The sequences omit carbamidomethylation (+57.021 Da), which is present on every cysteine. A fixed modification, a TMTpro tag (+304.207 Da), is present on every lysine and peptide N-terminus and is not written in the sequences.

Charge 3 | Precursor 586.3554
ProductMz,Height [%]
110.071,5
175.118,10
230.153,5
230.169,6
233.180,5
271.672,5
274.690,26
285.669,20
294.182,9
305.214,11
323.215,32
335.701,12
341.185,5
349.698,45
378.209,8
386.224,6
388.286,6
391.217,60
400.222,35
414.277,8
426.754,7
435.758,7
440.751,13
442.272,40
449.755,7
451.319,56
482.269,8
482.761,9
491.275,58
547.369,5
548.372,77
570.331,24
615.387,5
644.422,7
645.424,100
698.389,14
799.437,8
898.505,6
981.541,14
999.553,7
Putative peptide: HQQTVTIPPK - firm
Modifications: only the fixed ones
Calculated monoisotopic mass: 1756.0492 Da
Explained intensity: 85%
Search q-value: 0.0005
Protein match: Complement C3 (C3, P01024)
Species: Homo sapiens
Precursor neutral mass: 1756.044 Da
Matched peaks:
645.424 → y3
548.372 → y2
391.217 → b4-H2O^2+
491.275 → b6-H2O^2+
451.319 → y1
349.698 → b3^2+
442.272 → b1
400.222 → b4^2+
323.215 → y3^2+
274.690 → y2^2+
570.331 → b2
285.669 → b2^2+
981.541 → b6-H2O
698.389 → b3
440.751 → b5-H2O^2+
305.214 → tag ion
414.277 → a1
799.437 → b4
449.755 → b5^2+
999.553 → b6
898.505 → b5
110.071 → imm(H)
341.185 → b3-NH3^2+

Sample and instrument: Source organism: Homo sapiens. Proteins were cut into peptides with trypsin. Recorded with HCD fragmentation (instrument: Orbitrap Exploris 480).